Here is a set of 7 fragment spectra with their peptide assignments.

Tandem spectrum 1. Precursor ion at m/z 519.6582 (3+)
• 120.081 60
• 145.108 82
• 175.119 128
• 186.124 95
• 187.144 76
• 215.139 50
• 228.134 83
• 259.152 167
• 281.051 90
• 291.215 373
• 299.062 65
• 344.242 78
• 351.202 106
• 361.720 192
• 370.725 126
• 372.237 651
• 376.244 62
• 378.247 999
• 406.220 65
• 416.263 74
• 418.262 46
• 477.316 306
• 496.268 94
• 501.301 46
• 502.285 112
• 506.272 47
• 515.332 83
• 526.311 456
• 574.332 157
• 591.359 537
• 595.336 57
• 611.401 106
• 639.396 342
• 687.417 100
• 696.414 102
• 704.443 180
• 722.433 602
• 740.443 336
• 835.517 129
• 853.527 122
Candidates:
  [iTRAQ4plex]-NIPGITLLNVSK[iTRAQ4plex] (confidence 99%)
Cleavages seen: 10 of 11
Protein's organism: Mus musculus
Ions assigned:
• 120.081 60 "?"
• 145.108 82 "cleaved tag"
• 175.119 128 "?"
• 186.124 95 "?"
• 187.144 76 "int(IT-CO)"
• 215.139 50 "int(IT)"
• 228.134 83 "int(LN)"
• 259.152 167 "b1"
• 281.051 90 "?"
• 291.215 373 "y1"
• 299.062 65 "?"
• 344.242 78 "a2"
• 351.202 106 "?"
• 361.720 192 "?"
• 370.725 126 "?"
• 372.237 651 "b2"
• 376.244 62 "?"
• 378.247 999 "y2"
• 406.220 65 "?"
• 416.263 74 "?"
• 418.262 46 "?"
• 477.316 306 "y3"
• 496.268 94 "?"
• 501.301 46 "?"
• 502.285 112 "?"
• 506.272 47 "?"
• 515.332 83 "?"
• 526.311 456 "b4"
• 574.332 157 "y4-NH3"
• 591.359 537 "y4"
• 595.336 57 "?"
• 611.401 106 "a5"
• 639.396 342 "b5"
• 687.417 100 "y5-NH3"
• 696.414 102 "?"
• 704.443 180 "y5"
• 722.433 602 "b6-H2O"
• 740.443 336 "b6"
• 835.517 129 "b7-H2O"
• 853.527 122 "b7"

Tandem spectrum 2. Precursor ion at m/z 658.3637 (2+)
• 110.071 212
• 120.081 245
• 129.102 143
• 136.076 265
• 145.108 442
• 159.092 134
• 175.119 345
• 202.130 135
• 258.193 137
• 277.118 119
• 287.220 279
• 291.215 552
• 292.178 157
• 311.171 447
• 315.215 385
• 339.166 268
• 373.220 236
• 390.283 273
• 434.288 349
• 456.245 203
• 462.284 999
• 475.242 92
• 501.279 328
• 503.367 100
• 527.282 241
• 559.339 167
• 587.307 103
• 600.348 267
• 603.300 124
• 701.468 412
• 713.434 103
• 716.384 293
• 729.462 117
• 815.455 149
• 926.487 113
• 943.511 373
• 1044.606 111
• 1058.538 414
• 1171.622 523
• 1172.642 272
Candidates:
  [iTRAQ4plex]-LDQVLQWNR (confidence 99%)
Cleavages seen: 7 of 8
Protein's organism: Mus musculus
Ions assigned:
• 110.071 212 "?"
• 120.081 245 "?"
• 129.102 143 "?"
• 136.076 265 "?"
• 145.108 442 "cleaved tag"
• 159.092 134 "W immonium"
• 175.119 345 "y1"
• 202.130 135 "?"
• 258.193 137 "b1"
• 277.118 119 "?"
• 287.220 279 "?"
• 291.215 552 "?"
• 292.178 157 "?"
• 311.171 447 "?"
• 315.215 385 "?"
• 339.166 268 "?"
• 373.220 236 "b2"
• 390.283 273 "?"
• 434.288 349 "?"
• 456.245 203 "int(DQVL)"
• 462.284 999 "?"
• 475.242 92 "y3"
• 501.279 328 "b3"
• 503.367 100 "?"
• 527.282 241 "?"
• 559.339 167 "?"
• 587.307 103 "?"
• 600.348 267 "b4"
• 603.300 124 "y4"
• 701.468 412 "?"
• 713.434 103 "b5"
• 716.384 293 "y5"
• 729.462 117 "?"
• 815.455 149 "y6"
• 926.487 113 "y7-NH3"
• 943.511 373 "y7"
• 1044.606 111 "?"
• 1058.538 414 "y8"
• 1171.622 523 "?"
• 1172.642 272 "?"

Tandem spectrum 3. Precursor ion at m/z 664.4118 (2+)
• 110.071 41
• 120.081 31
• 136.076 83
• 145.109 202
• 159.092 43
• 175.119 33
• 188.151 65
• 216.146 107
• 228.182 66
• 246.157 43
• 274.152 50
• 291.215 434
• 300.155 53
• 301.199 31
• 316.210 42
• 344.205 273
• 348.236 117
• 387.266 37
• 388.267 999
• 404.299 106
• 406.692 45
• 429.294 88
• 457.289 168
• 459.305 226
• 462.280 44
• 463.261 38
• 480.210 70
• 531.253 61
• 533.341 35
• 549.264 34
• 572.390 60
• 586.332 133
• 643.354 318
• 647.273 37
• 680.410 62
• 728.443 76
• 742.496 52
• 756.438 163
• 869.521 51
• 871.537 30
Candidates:
  [iTRAQ4plex]-AQLEGIIAPK[iTRAQ4plex] (confidence 99%)
Cleavages seen: 9 of 9
Protein's organism: Mus musculus
Ions assigned:
• 110.071 41 "?"
• 120.081 31 "?"
• 136.076 83 "?"
• 145.109 202 "cleaved tag"
• 159.092 43 "?"
• 175.119 33 "?"
• 188.151 65 "a1"
• 216.146 107 "b1"
• 228.182 66 "?"
• 246.157 43 "?"
• 274.152 50 "?"
• 291.215 434 "y1"
• 300.155 53 "int(LEG)"
• 301.199 31 "?"
• 316.210 42 "a2"
• 344.205 273 "b2"
• 348.236 117 "?"
• 387.266 37 "?"
• 388.267 999 "y2"
• 404.299 106 "?"
• 406.692 45 "?"
• 429.294 88 "a3"
• 457.289 168 "b3"
• 459.305 226 "y3"
• 462.280 44 "?"
• 463.261 38 "?"
• 480.210 70 "?"
• 531.253 61 "?"
• 533.341 35 "?"
• 549.264 34 "?"
• 572.390 60 "y4"
• 586.332 133 "b4"
• 643.354 318 "b5"
• 647.273 37 "?"
• 680.410 62 "?"
• 728.443 76 "a6"
• 742.496 52 "y6"
• 756.438 163 "b6"
• 869.521 51 "b7"
• 871.537 30 "y7"

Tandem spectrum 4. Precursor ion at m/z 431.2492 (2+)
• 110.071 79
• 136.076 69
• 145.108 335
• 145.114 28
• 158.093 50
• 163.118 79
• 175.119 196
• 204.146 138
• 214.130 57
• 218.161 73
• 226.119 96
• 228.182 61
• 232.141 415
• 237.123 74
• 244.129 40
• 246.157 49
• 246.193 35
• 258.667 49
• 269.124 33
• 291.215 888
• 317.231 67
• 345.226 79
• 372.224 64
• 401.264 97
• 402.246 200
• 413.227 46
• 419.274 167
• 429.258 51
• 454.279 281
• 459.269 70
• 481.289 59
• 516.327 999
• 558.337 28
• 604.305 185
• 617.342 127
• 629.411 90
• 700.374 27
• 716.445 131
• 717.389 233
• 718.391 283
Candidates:
  [iTRAQ4plex]-IGSGVER (confidence 90%)
Cleavages seen: 5 of 6
Protein's organism: Mus musculus
Ions assigned:
• 110.071 79 "?"
• 136.076 69 "?"
• 145.108 335 "cleaved tag"
• 145.114 28 "?"
• 158.093 50 "y1-NH3"
• 163.118 79 "?"
• 175.119 196 "y1"
• 204.146 138 "?"
• 214.130 57 "?"
• 218.161 73 "?"
• 226.119 96 "?"
• 228.182 61 "?"
• 232.141 415 "?"
• 237.123 74 "?"
• 244.129 40 "?"
• 246.157 49 "?"
• 246.193 35 "?"
• 258.667 49 "?"
• 269.124 33 "?"
• 291.215 888 "?"
• 317.231 67 "?"
• 345.226 79 "?"
• 372.224 64 "?"
• 401.264 97 "?"
• 402.246 200 "b3"
• 413.227 46 "?"
• 419.274 167 "?"
• 429.258 51 "?"
• 454.279 281 "?"
• 459.269 70 "b4"
• 481.289 59 "?"
• 516.327 999 "?"
• 558.337 28 "b5"
• 604.305 185 "y6"
• 617.342 127 "?"
• 629.411 90 "?"
• 700.374 27 "?"
• 716.445 131 "?"
• 717.389 233 "?"
• 718.391 283 "?"

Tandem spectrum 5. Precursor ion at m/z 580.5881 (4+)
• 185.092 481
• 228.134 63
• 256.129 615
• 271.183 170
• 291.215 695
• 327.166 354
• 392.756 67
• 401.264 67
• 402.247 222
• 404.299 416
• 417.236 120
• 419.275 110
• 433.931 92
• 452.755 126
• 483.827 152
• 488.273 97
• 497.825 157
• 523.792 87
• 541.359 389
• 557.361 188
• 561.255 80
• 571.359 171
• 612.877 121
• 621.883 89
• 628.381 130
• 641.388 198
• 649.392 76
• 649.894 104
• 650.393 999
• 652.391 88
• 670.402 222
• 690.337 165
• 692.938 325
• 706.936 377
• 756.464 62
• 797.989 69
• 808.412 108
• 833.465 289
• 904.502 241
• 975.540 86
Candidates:
  [iTRAQ4plex]-RPNK[iTRAQ4plex]PLFTGLVTQC[Carbamidomethyl]QK[iTRAQ4plex] (confidence 99%)
Cleavages seen: 9 of 15
Protein's organism: Mus musculus
Ions assigned:
• 185.092 481 "?"
• 228.134 63 "?"
• 256.129 615 "?"
• 271.183 170 "?"
• 291.215 695 "y1"
• 327.166 354 "?"
• 392.756 67 "b4^2+"
• 401.264 67 "y2-H2O"
• 402.247 222 "y2-NH3"
• 404.299 416 "?"
• 417.236 120 "?"
• 419.275 110 "y2"
• 433.931 92 "b9^3+"
• 452.755 126 "?"
• 483.827 152 "?"
• 488.273 97 "?"
• 497.825 157 "b6^2+"
• 523.792 87 "?"
• 541.359 389 "?"
• 557.361 188 "?"
• 561.255 80 "?"
• 571.359 171 "b7^2+"
• 612.877 121 "b8-H2O^2+"
• 621.883 89 "b8^2+"
• 628.381 130 "?"
• 641.388 198 "b9-H2O^2+"
• 649.392 76 "?"
• 649.894 104 "?"
• 650.393 999 "b9^2+"
• 652.391 88 "?"
• 670.402 222 "?"
• 690.337 165 "y4-NH3"
• 692.938 325 "?"
• 706.936 377 "b10^2+"
• 756.464 62 "b11^2+"
• 797.989 69 "b12-H2O^2+"
• 808.412 108 "y5"
• 833.465 289 "?"
• 904.502 241 "?"
• 975.540 86 "?"

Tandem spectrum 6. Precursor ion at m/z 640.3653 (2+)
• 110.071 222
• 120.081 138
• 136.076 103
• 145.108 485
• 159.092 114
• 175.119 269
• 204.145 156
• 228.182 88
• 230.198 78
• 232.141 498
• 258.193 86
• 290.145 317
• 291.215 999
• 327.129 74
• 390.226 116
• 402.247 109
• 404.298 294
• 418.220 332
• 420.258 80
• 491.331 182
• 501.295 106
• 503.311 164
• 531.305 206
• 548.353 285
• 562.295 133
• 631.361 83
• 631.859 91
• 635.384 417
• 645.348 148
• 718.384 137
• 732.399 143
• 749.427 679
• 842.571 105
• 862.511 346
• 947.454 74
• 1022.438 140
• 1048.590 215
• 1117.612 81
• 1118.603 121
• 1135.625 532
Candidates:
  [iTRAQ4plex]-SWLNSGSLK[iTRAQ4plex] (confidence 99%)
Cleavages seen: 8 of 8
Protein's organism: Mus musculus
Ions assigned:
• 110.071 222 "?"
• 120.081 138 "?"
• 136.076 103 "?"
• 145.108 485 "cleaved tag"
• 159.092 114 "W immonium"
• 175.119 269 "?"
• 204.145 156 "a1"
• 228.182 88 "?"
• 230.198 78 "?"
• 232.141 498 "b1"
• 258.193 86 "?"
• 290.145 317 "?"
• 291.215 999 "y1"
• 327.129 74 "?"
• 390.226 116 "a2"
• 402.247 109 "?"
• 404.298 294 "y2"
• 418.220 332 "b2"
• 420.258 80 "?"
• 491.331 182 "y3"
• 501.295 106 "?"
• 503.311 164 "a3"
• 531.305 206 "b3"
• 548.353 285 "y4"
• 562.295 133 "?"
• 631.361 83 "p-H2O^2+"
• 631.859 91 "p-NH3^2+"
• 635.384 417 "y5"
• 645.348 148 "b4"
• 718.384 137 "?"
• 732.399 143 "y6-NH3"
• 749.427 679 "y6"
• 842.571 105 "?"
• 862.511 346 "y7"
• 947.454 74 "?"
• 1022.438 140 "?"
• 1048.590 215 "y8"
• 1117.612 81 "?"
• 1118.603 121 "?"
• 1135.625 532 "?"

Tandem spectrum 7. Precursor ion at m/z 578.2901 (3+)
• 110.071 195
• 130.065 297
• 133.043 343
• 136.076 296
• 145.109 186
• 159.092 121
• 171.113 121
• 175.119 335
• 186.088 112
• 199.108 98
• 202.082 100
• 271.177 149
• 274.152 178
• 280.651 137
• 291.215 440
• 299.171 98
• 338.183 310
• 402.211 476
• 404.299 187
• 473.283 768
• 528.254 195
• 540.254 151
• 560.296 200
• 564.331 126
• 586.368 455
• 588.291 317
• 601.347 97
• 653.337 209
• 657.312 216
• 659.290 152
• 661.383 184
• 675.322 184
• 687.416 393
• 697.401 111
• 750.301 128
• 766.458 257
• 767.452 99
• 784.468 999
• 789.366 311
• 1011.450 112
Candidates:
  [iTRAQ4plex]-EQWSNC[Carbamidomethyl]PTIGQIR (confidence 99%)
Cleavages seen: 10 of 12
Protein's organism: Mus musculus
Ions assigned:
• 110.071 195 "?"
• 130.065 297 "?"
• 133.043 343 "C(cam) immonium"
• 136.076 296 "?"
• 145.109 186 "cleaved tag"
• 159.092 121 "W immonium"
• 171.113 121 "int(IG)"
• 175.119 335 "y1"
• 186.088 112 "int(GQ)"
• 199.108 98 "int(PT)"
• 202.082 100 "int(SN)"
• 271.177 149 "y2-NH3"
• 274.152 178 "b1"
• 280.651 137 "?"
• 291.215 440 "?"
• 299.171 98 "int(IGQ)"
• 338.183 310 "?"
• 402.211 476 "b2"
• 404.299 187 "?"
• 473.283 768 "y4"
• 528.254 195 "?"
• 540.254 151 "?"
• 560.296 200 "a3"
• 564.331 126 "?"
• 586.368 455 "y5"
• 588.291 317 "b3"
• 601.347 97 "?"
• 653.337 209 "?"
• 657.312 216 "b4-H2O"
• 659.290 152 "?"
• 661.383 184 "?"
• 675.322 184 "b4"
• 687.416 393 "y6"
• 697.401 111 "?"
• 750.301 128 "?"
• 766.458 257 "y7-H2O"
• 767.452 99 "?"
• 784.468 999 "y7"
• 789.366 311 "b5"
• 1011.450 112 "?"

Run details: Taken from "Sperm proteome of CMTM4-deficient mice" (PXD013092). Biological source: Mus musculus. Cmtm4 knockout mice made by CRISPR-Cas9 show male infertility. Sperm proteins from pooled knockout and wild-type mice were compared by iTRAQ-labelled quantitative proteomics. The sample: material: sperm; itraq mix: Cmtm4 knockout and wild type. Protein digestion was performed with trypsin. Run on Q Exactive.